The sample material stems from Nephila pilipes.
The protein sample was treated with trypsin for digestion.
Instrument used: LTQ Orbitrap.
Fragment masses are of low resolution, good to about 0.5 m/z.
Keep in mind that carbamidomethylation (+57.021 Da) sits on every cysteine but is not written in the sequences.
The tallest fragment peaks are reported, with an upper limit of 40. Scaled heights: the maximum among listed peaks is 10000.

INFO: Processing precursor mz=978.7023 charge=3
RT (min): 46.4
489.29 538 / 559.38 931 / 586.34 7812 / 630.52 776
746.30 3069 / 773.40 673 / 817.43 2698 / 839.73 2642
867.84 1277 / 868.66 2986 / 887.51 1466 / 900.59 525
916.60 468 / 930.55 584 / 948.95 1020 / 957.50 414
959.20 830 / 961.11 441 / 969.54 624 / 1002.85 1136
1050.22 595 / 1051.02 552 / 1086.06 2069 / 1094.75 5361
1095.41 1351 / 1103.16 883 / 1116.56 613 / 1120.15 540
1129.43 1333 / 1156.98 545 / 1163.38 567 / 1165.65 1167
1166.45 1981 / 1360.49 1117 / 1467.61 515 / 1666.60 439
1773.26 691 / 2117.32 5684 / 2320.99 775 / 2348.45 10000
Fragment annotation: 489.29 -> y4 | 586.34 -> y5 | 746.30 -> y6 | 817.43 -> y7 | 630.52 -> y11++ | 773.40 -> y15++ | 916.60 -> y19++ | 1120.15 -> y22++ | 1163.38 -> y23++ | 1103.16 -> b9 | 1773.26 -> b18 | 887.51 -> b18++ | 1002.85 -> b20++ | 2117.32 -> b21 | 1094.75 -> b22++ | 2348.45 -> b23 | 1050.22 -> b21-H2O++ | 1165.65 -> b23-H2O++ | 1086.06 -> b9-NH3 or b22-H2O++
Top candidate: NNGYCSCSCN[Deamidated]GGGGGGNVCAIACPPGCR [0.70] / NNGYCSCSCNGGGGGGN[Deamidated]VCAIACPPGCR [0.10]
Precursor neutral mass: 2933.085 Da